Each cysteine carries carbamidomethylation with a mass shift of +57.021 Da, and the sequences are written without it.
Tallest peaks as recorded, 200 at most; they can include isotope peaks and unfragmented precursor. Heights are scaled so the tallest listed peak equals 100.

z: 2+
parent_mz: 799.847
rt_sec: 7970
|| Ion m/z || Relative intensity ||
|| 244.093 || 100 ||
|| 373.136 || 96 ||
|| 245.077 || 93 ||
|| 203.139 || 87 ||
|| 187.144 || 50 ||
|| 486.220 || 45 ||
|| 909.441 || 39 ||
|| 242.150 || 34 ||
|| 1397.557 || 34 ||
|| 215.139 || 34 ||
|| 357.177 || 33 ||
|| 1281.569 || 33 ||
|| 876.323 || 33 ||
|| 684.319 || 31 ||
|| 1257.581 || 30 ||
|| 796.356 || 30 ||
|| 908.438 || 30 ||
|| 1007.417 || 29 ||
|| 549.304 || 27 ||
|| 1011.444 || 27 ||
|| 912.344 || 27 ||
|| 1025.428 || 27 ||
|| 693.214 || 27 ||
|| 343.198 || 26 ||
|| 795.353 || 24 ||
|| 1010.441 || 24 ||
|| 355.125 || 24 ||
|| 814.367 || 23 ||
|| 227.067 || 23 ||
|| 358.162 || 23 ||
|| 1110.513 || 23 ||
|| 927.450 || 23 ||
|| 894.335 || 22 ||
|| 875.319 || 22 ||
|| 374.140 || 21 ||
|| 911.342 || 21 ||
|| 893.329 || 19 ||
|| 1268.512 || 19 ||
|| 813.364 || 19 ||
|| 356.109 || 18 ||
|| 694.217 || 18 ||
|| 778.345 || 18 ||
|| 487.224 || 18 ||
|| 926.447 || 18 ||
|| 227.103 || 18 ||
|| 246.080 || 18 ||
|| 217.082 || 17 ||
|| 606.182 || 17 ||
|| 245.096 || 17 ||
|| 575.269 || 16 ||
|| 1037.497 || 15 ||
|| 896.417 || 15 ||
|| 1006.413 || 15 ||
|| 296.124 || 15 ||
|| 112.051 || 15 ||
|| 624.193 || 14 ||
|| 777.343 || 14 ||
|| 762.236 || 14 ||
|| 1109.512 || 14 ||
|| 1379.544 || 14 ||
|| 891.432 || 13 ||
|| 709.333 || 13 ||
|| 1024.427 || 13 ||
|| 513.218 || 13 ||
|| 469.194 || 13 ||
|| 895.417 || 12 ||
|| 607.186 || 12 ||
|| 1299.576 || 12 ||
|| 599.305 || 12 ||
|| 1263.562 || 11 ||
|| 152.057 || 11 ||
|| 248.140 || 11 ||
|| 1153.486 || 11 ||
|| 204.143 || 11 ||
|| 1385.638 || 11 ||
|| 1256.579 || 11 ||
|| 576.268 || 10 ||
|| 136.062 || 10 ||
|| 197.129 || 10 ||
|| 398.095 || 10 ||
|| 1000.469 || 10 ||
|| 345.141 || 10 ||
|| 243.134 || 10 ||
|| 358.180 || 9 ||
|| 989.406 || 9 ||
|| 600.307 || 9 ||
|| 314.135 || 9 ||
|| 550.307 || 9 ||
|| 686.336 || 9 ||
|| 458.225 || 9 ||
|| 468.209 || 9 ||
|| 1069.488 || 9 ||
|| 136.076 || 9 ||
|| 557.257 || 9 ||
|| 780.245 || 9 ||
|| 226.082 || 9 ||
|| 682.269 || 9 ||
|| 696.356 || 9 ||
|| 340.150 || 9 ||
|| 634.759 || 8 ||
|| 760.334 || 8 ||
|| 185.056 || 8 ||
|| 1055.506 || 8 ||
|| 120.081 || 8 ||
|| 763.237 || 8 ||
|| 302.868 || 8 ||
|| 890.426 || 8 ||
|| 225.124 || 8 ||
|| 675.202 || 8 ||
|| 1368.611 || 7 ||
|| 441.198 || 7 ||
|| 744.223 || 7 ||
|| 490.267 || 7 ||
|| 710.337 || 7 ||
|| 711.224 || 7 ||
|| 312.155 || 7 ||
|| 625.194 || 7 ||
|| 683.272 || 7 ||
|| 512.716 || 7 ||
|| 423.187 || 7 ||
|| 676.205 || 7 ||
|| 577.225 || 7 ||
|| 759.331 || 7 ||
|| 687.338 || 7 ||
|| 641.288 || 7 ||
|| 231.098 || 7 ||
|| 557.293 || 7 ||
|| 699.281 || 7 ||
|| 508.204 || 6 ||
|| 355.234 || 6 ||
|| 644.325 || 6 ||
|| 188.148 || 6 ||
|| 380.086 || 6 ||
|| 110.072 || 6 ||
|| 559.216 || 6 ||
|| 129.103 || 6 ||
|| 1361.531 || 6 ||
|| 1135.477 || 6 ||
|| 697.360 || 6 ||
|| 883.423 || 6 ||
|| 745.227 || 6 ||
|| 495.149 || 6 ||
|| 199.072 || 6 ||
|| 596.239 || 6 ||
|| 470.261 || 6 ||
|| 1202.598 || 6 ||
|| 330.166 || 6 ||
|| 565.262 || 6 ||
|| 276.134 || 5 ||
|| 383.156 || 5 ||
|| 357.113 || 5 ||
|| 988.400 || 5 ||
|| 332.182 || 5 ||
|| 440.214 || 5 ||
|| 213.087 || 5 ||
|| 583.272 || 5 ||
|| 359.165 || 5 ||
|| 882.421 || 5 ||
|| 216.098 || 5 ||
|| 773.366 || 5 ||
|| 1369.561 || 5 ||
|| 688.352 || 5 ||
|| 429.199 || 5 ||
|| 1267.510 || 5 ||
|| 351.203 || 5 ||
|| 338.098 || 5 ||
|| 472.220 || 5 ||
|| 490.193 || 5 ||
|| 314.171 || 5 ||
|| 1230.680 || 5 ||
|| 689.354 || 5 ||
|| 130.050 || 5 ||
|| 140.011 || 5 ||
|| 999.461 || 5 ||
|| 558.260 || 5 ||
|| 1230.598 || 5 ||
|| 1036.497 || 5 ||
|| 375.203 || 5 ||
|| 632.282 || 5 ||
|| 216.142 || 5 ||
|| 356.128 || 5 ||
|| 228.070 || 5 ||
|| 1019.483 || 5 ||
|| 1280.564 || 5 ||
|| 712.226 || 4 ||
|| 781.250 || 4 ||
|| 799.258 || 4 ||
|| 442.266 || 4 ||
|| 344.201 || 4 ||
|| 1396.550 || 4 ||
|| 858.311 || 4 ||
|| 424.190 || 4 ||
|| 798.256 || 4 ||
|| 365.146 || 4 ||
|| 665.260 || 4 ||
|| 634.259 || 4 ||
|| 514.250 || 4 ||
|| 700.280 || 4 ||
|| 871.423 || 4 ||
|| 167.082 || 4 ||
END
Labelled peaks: [(203.139, "y2+"), (332.182, "y3+"), (575.269, "y5+"), (688.352, "y6+"), (231.098, "b2+"), (398.095, "b3+"), (495.149, "b4+"), (624.193, "b5+"), (711.224, "b6+"), (911.342, "b8+"), (1024.427, "b9+"), (1267.510, "b11+"), (1396.550, "b12+"), (314.171, "y3-H2O+"), (429.199, "y4-H2O+"), (557.257, "y5-H2O+"), (213.087, "b2-H2O+"), (380.086, "b3-H2O+"), (606.182, "b5-H2O+"), (693.214, "b6-H2O+"), (780.245, "b7-H2O+"), (813.364, "b8-H3PO4+"), (893.329, "b8-H2O+"), (926.447, "b9-H3PO4+"), (1006.413, "b9-H2O+"), (204.143, "y2+ M+1"), (558.260, "y5-H2O+ M+1"), (576.268, "y5+ M+1"), (607.186, "b5-H2O+ M+1"), (625.194, "b5+ M+1"), (694.217, "b6-H2O+ M+1"), (712.226, "b6+ M+1"), (781.250, "b7-H2O+ M+1")]
Candidate sequences: {"ETS[Phospho]PESSLIQDEIA": "moderate", "ET[Phospho]SPESSLIQDEIA": "very low"}
Species: Homo sapiens

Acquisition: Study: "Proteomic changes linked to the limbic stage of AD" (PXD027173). Source species: Homo sapiens. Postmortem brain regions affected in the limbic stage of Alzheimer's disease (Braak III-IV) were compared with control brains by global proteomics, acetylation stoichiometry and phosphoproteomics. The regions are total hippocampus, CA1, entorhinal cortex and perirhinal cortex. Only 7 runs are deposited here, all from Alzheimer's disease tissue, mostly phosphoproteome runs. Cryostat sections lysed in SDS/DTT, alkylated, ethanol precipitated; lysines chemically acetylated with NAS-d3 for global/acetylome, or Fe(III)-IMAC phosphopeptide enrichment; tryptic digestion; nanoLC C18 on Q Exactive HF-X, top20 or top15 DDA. Conditions of this sample: material: brain tissue, entorhinal cortex; clinical group: Alzheimer's disease (Braak stage III-IV); extract: Fe(III)-IMAC phosphopeptide enrichment. Digestion was done with trypsin. Fragmentation mode: HCD.